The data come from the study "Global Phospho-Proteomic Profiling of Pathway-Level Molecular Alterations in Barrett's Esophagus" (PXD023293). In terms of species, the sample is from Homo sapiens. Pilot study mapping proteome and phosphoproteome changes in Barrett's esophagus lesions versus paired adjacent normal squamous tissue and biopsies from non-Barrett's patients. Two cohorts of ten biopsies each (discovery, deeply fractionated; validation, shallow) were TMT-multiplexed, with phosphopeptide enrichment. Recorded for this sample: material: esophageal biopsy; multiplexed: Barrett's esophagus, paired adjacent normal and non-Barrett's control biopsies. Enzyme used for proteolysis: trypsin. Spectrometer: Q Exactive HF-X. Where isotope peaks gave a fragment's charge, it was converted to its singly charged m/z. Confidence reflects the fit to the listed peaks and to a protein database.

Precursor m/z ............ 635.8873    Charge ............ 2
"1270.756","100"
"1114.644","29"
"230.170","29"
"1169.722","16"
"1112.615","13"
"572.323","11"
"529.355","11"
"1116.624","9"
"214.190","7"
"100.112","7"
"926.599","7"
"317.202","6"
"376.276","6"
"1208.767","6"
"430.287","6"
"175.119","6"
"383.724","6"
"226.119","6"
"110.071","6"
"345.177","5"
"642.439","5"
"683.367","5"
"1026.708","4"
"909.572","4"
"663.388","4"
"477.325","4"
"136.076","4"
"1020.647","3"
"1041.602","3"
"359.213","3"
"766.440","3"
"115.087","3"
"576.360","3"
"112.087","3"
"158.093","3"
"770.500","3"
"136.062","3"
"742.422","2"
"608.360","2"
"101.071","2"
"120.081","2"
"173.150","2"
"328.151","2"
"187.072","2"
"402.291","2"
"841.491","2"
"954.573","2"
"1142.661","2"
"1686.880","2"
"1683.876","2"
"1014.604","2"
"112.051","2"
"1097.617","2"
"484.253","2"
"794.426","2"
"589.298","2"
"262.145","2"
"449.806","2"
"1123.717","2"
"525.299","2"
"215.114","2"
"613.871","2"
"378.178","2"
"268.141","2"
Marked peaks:
immonium Q 101.071
immonium R-NH3 112.087
intact tag 230.170
b1 317.202
y3-NH3 328.151
y3 345.177
a2 402.291
b2 430.287
y4-NH3 484.253
b3 529.355
b8²⁺ 576.360
b4 642.439
y6 742.422
b5 770.500
y7 841.491
b6-NH3 909.572
b6 926.599
y8 954.573
Proposed sequence: (tmt)-SLVLQRPQT
Confidence: 99%
Modifications: a TMT 6/10/11-plex tag on the N-terminus; Share of listed intensity explained: 24%; Source protein: Ubiquitin-like modifier-activating enzyme 1 (UBA1, P22314); Protein positions: 694-702; Cleavage: one end was not made by the enzyme; Order not shown by the fragments: P7-Q8